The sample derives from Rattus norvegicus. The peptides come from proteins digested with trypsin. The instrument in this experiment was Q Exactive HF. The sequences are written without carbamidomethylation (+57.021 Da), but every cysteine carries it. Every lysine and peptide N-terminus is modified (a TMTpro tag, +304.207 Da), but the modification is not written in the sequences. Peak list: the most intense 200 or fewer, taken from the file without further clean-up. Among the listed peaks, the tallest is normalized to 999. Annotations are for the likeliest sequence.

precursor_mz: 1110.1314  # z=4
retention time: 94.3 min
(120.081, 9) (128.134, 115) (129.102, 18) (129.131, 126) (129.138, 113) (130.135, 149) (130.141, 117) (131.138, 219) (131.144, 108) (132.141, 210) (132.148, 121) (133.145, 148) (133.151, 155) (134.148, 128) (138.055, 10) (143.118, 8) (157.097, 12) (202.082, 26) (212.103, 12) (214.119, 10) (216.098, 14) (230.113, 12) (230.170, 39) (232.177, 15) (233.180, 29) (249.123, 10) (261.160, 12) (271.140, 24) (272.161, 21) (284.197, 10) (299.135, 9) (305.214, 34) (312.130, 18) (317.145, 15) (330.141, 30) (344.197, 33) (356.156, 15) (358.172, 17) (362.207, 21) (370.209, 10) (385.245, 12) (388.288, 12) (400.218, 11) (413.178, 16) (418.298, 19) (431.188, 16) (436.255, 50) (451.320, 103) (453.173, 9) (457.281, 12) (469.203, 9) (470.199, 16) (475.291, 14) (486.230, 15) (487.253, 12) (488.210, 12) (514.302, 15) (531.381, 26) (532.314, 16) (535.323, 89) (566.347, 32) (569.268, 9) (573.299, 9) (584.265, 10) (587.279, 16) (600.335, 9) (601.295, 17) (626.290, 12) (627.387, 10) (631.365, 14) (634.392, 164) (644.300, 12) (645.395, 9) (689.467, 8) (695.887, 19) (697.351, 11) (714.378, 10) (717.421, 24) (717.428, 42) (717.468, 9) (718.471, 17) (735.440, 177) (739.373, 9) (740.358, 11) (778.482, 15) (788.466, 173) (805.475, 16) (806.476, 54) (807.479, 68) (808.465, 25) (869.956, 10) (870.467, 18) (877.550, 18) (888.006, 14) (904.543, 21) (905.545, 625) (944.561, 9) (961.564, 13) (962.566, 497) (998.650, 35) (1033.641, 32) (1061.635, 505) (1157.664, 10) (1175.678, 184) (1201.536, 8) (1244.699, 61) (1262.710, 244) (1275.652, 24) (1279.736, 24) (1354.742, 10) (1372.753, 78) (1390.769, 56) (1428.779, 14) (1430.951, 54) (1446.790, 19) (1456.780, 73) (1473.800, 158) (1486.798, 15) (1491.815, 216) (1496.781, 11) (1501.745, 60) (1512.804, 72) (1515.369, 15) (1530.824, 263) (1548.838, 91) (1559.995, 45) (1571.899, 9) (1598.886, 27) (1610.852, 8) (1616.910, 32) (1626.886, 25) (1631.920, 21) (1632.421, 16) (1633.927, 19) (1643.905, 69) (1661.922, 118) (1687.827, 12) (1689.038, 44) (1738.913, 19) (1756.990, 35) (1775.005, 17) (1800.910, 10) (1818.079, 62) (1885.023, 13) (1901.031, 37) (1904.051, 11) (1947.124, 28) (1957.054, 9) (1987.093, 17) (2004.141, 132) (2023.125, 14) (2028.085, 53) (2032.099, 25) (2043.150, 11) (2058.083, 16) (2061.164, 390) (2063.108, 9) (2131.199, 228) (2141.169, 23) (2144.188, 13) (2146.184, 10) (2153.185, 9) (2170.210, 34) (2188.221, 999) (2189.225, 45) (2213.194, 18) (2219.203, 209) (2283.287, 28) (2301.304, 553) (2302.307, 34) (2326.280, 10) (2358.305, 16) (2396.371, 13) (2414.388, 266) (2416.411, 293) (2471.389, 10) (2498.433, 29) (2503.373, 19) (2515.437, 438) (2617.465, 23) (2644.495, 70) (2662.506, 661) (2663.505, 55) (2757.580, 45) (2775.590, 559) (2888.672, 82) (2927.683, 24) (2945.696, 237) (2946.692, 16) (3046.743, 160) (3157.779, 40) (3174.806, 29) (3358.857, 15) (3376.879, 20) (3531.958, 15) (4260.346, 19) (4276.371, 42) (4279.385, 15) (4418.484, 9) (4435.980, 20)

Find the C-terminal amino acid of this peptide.
The residue is lysine (K).

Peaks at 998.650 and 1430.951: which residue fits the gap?
Delta = 432.301; match: lysine (K) with a TMTpro tag (residue mass 432.302).

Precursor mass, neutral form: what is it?
First m/z − 1.00728, then × 4: 4436.496 Da.

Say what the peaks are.
Imm-F: 120.081
reporter: 128.134
VG-CO internal: 129.102
reporter: 129.131
reporter: 129.138
reporter: 130.135
reporter: 130.141
reporter: 131.138
reporter: 131.144
reporter: 132.141
reporter: 132.148
reporter: 133.145
reporter: 133.151
reporter: 134.148
VG internal: 157.097
NS internal: 202.082
QT-H2O internal: 212.103
VN internal: 214.119
SQ internal: 216.098
QT internal: 230.113
FT internal: 249.123
IF internal: 261.160
GVN internal: 271.140
VTA internal: 272.161
GII internal: 284.197
SQT-H2O internal: 299.135
intact tag: 305.214
NSQ-H2O internal: 312.130
SQT internal: 317.145
NSQ internal: 330.141
IFT-H2O internal: 344.197
GVNS internal: 358.172
IFT internal: 362.207
VGVN internal: 370.209
TGII internal: 385.245
QTGI internal: 400.218
NSQT internal: 431.188
b1: 436.255
y1: 451.320
IIFT internal: 475.291
b2: 535.323
y2: 566.347
b3: 634.392
b4-H2O: 717.428
b4: 735.440
a5: 778.482
b5-H2O: 788.466
b5: 806.476
a6: 877.550
b6: 905.545
b7-H2O: 944.561
b7: 962.566
y3: 998.650
a8: 1033.641
b8: 1061.635
b9-H2O: 1157.664
b9: 1175.678
b10-H2O: 1244.699
b10: 1262.710
b11-H2O: 1372.753
b11: 1390.769
y4: 1430.951
b12-H2O: 1473.800
b12: 1491.815
y20-H2O(2+): 1515.369
b13-H2O: 1530.824
b13: 1548.838
y5: 1559.995
y22(2+): 1631.920
y22(2+) 13C: 1632.421
a14: 1633.927
b14-H2O: 1643.905
b14: 1661.922
y6: 1689.038
b15-H2O: 1756.990
b15: 1775.005
y7: 1818.079
b16-H2O: 1904.051
y8: 1947.124
y9: 2004.141
b17: 2023.125
y10-H2O: 2043.150
y10: 2061.164
y15-H2O: 2498.433
y21-H2O: 3157.779
y23-H2O: 3358.857
y23: 3376.879

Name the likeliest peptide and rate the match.
- MVVTAVGVNSQTGIIFTLLGAGGEEEEKKDK (99%)

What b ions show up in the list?
b1, b2, b3, b4, b5, b6, b7, b8, b9, b10, b11, b12, b13, b14, b15 and b17.

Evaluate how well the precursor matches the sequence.
The mass error is -0.4 ppm, as the calculated m/z is 1110.1318.

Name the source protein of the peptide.
Plasma membrane calcium-transporting ATPase 2 (Atp2b2, P11506), residues 271 to 301; number of other genes with the same peptide: 1.